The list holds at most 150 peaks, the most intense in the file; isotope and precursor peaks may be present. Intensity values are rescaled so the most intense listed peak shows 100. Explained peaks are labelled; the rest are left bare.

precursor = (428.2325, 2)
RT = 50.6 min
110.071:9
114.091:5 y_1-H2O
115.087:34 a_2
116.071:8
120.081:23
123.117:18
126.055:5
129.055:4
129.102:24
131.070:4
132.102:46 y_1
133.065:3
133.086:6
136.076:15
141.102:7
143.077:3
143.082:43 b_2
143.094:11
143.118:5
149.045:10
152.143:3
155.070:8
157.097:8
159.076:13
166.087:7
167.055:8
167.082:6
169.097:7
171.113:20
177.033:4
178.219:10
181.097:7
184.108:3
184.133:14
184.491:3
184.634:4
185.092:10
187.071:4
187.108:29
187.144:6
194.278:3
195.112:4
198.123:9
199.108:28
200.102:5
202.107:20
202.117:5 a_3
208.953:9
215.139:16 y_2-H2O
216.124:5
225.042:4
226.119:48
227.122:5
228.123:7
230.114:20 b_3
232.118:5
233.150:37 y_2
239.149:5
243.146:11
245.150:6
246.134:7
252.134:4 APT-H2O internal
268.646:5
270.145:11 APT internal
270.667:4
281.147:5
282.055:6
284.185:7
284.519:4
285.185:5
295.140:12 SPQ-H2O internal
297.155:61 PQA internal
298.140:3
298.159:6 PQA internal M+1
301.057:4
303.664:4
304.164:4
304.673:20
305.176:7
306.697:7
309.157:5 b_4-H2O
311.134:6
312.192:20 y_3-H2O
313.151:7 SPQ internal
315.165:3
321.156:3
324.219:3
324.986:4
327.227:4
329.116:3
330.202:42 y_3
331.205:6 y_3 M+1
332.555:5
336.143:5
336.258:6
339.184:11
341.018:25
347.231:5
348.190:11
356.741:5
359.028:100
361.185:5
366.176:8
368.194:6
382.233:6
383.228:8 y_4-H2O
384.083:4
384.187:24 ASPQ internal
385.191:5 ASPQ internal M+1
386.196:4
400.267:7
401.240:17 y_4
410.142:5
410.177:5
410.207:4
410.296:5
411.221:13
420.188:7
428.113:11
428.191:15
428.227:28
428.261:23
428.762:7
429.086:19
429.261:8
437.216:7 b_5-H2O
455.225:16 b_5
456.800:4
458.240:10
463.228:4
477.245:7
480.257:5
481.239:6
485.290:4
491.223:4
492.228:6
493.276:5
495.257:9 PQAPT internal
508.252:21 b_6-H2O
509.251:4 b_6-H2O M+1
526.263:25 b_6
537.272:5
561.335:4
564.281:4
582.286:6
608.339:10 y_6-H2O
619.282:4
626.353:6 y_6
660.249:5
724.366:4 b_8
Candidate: AASPQAPTL
Match confidence: 0.98
Calculated monoisotopic mass: 854.4498 Da
Precursor mass error: +0.8 ppm
Cleavages seen: 6 of 8
Protein: Sterol regulatory element-binding protein 2 (SREBF2, Q12772)
Taxon: Homo sapiens
Observed mass: 854.450 Da
Residues whose order the peaks leave open: P4-Q5

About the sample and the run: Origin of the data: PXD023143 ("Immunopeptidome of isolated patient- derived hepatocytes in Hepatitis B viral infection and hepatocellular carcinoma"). Sample: Homo sapiens. Experimental condition: extract: HLA-I bound peptides (immunoprecipitation). No protease step here; the peptides were measured undigested. These are HCD spectra acquired on Orbitrap Fusion Lumos.